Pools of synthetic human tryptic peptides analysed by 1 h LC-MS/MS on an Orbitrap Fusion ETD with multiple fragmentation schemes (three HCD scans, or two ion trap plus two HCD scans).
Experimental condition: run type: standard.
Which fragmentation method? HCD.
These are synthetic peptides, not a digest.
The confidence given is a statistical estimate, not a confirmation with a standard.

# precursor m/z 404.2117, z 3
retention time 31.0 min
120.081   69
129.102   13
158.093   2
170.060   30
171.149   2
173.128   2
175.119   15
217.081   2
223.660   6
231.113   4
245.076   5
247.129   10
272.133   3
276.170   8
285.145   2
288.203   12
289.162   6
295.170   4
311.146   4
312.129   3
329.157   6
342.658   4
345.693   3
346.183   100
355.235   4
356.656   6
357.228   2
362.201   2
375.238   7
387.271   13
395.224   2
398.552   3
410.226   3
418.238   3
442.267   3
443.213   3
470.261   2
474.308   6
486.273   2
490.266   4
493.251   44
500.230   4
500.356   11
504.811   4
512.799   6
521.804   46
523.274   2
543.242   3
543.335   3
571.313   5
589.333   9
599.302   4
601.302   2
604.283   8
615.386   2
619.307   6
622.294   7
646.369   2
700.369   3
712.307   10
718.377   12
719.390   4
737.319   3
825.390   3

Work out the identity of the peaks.
F immonium 120.081
y1-NH3 158.093
y1 175.119
int. DE-CO 217.081
int. DE 245.076
y4²⁺ 247.129
y2-NH3 272.133
b2 276.170
y2 289.162
b5²⁺ 295.170
y3-NH3 329.157
y3 346.183
b3-H2O 357.228
b3 375.238
int. KVVD 442.267
int. VVDE 443.213
b4 474.308
y4 493.251
y9-H2O²⁺ 523.274
b5 589.333
y5-H2O 604.283
y5 622.294
b6-H2O 700.369
b6 718.377
y6 737.319

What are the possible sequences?
FKVVDEFGNR
How sure: 0.99